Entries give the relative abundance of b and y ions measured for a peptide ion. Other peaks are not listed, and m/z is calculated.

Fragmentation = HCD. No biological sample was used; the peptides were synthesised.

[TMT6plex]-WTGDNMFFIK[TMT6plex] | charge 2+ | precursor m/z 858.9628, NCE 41
376.276 <999> = y1
689.346 <799> = b4
803.389 <709> = b5
416.250 <609> = b1
934.429 <500> = b6
489.360 <390> = y2
636.428 <380> = y3
1081.497 <360> = b7
517.297 <220> = b2
783.497 <200> = y4
1228.566 <150> = b8
1028.580 <130> = y6
574.319 <110> = b3
914.537 <90> = y5
1301.676 <70> = y9
1341.650 <30> = b9
1143.607 <10> = y7

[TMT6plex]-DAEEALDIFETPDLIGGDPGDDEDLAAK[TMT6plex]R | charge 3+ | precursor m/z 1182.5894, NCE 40
973.468 <999> = b7
745.357 <380> = b5
708.370 <360> = y11++
674.319 <320> = b4
1415.733 <250> = y11
1086.552 <230> = b8
787.535 <190> = y5
394.271 <150> = y5++
545.277 <150> = b3
858.441 <150> = b6
345.197 <110> = b1
1031.605 <90> = y7
1146.632 <90> = y8
516.306 <80> = y7++
573.819 <80> = y8++
175.119 <70> = y1
416.234 <70> = b2
1233.620 <70> = b9
1362.663 <60> = b10
902.562 <40> = y6
451.785 <30> = y6++
674.451 <30> = y4
1644.803 <30> = y14
337.729 <20> = y4++
532.377 <20> = y2
603.414 <20> = y3
659.844 <20> = y10++
1318.680 <20> = y10
822.905 <10> = y14++
935.989 <10> = y16++
1463.710 <10> = b11

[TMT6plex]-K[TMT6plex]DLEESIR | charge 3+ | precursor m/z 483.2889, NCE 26
351.731 <999> = b2++
580.832 <619> = b6++
637.374 <480> = b7++
175.119 <470> = y1
746.404 <420> = y6
537.316 <370> = b5++
472.794 <290> = b4++
375.235 <150> = y3
504.278 <130> = y4
408.273 <90> = b3++
633.320 <70> = y5
861.431 <70> = y7
294.218 <60> = b1++

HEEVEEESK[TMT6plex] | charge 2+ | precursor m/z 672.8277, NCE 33
267.109 <999> = b2
850.436 <589> = y5
1078.547 <589> = y7
396.151 <390> = b3
463.308 <370> = y2
721.393 <370> = y4
949.504 <350> = y6
495.220 <300> = b4
592.350 <270> = y3
1207.589 <180> = y8
624.262 <140> = b5

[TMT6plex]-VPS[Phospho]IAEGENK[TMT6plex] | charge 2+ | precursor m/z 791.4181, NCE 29
329.239 <999> = b1
676.383 <130> = y4
490.319 <110> = y2
876.462 <100> = y6
376.276 <90> = y1
805.425 <60> = y5
989.547 <60> = y7
1253.598 <50> = y9
627.302 <40> = y9++
426.291 <20> = b2
619.361 <20> = y3
777.411 <10> = b5
906.453 <10> = b6

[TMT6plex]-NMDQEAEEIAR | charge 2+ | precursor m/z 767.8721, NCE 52
175.119 <999> = y1
590.281 <899> = b3
344.213 <729> = b1
718.339 <280> = b4
475.254 <240> = b2
847.382 <210> = b5
359.240 <190> = y3
246.156 <180> = y2
488.283 <90> = y4
918.419 <70> = b6
688.362 <60> = y6
945.464 <20> = y8
617.325 <10> = y5

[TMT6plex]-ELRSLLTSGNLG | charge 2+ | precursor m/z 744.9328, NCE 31
650.875 <999> = b10++
707.417 <549> = b11++
593.853 <100> = b9++
1300.742 <90> = b10
189.123 <70> = y2
359.213 <70> = b1
521.827 <60> = b7++
565.343 <60> = b8++
1130.653 <60> = y11
471.303 <50> = b6++
941.598 <50> = b6
1042.646 <40> = b7
1186.699 <40> = b9
628.398 <30> = b3
447.220 <20> = y5
472.297 <20> = b2
548.267 <20> = y6
715.430 <20> = b4
828.514 <20> = b5
303.166 <10> = y3
1017.569 <10> = y10
1129.678 <10> = b8

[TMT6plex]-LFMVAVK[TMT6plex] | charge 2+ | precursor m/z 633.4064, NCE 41
343.254 <999> = b1
621.363 <909> = b3
376.276 <889> = y1
490.323 <889> = b2
546.381 <709> = y3
720.432 <579> = b4
791.469 <519> = b5
475.344 <509> = y2
645.450 <350> = y4
923.559 <310> = y6
776.490 <260> = y5
890.537 <140> = b6

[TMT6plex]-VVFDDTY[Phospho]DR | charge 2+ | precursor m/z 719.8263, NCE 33
175.119 <999> = y1
634.223 <969> = y4
329.239 <869> = b1
805.429 <849> = b5
749.250 <699> = y5
690.402 <679> = b4
428.307 <579> = b2
1110.414 <519> = y8
1011.346 <360> = y7
1264.534 <350> = b8
575.375 <180> = b3
864.277 <130> = y6
906.477 <120> = b6
1149.507 <70> = b7
290.146 <40> = y2
533.176 <40> = y3

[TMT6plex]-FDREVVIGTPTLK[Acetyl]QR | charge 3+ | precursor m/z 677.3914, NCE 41
784.468 <999> = y6
175.119 <809> = y1
942.537 <659> = y8
438.742 <519> = b5++
389.208 <509> = b4++
687.415 <509> = y5
492.266 <430> = b2
488.277 <400> = b6++
586.367 <350> = y4
1055.621 <340> = y9
324.687 <290> = b3++
573.329 <280> = b8++
623.853 <280> = b9++
473.283 <240> = y3
722.904 <210> = b11++
303.178 <200> = y2
769.954 <160> = y13++
975.546 <150> = b6
1154.689 <150> = y10
377.239 <130> = b1
544.819 <130> = b7++
876.478 <110> = b5
392.737 <100> = y6++
777.409 <90> = b4
885.515 <90> = y7
672.380 <70> = b10++

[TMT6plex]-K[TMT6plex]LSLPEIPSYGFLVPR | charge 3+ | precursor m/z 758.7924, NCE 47
394.276 <999> = b3++
1035.562 <460> = y9
450.818 <390> = b4++
563.865 <390> = b6++
272.172 <360> = y2
587.428 <310> = b1
350.760 <290> = b2++
787.544 <290> = b3
938.509 <240> = y8
175.119 <220> = y1
294.218 <200> = b1++
900.628 <170> = b4
700.512 <160> = b2
851.477 <150> = y7
688.414 <140> = y6
1126.724 <110> = b6
484.324 <90> = y4
620.407 <90> = b7++
1374.742 <90> = y12
499.344 <80> = b5++
371.240 <70> = y3
1148.646 <50> = y10
1239.808 <20> = b7

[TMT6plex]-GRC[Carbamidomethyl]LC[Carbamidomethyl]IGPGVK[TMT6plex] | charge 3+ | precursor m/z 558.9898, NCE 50
376.276 <999> = y1
532.366 <624> = y3
222.150 <363> = b2++
443.293 <295> = b2
629.418 <284> = y4
686.440 <272> = y5
302.165 <238> = b3++
438.723 <238> = b5++
475.344 <216> = y2
287.192 <159> = b1
523.775 <159> = b7++
716.407 <148> = b4
358.707 <79> = b4++
876.438 <79> = b5
1046.544 <79> = b7
600.813 <68> = b9++
603.323 <57> = b3
400.266 <45> = y6++
989.522 <45> = b6
572.302 <23> = b8++
799.524 <23> = y6
1200.618 <23> = b9

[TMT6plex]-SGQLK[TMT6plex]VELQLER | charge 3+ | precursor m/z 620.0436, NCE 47
175.119 <999> = y1
486.816 <509> = b5++
502.282 <490> = b3
600.871 <490> = b7++
658.388 <240> = y5
615.366 <190> = b4
317.202 <180> = b1
536.350 <160> = b6++
374.224 <140> = b2
657.413 <110> = b8++
886.499 <100> = y7
304.162 <90> = y2
787.431 <90> = y6
417.246 <80> = y3
545.304 <70> = y4
721.443 <50> = b9++
771.464 <30> = y11++
842.506 <30> = b11++
622.382 <20> = y8++
678.924 <20> = y9++
1200.735 <20> = b7

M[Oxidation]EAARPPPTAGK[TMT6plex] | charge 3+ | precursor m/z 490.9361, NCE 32
597.861 <999> = y10++
433.297 <509> = y2
504.334 <460> = y3
562.343 <440> = y9++
662.383 <340> = y11++
605.382 <260> = y4
702.435 <230> = y5
336.660 <210> = b6++
448.774 <190> = y7++
400.247 <180> = y6++
277.085 <150> = b2
575.261 <140> = b5
385.187 <110> = b7++
376.276 <100> = y1
896.540 <100> = y7
348.122 <90> = b3
526.824 <90> = y8++
484.237 <60> = b9++
288.134 <50> = b5++
252.671 <40> = y3++
433.713 <30> = b8++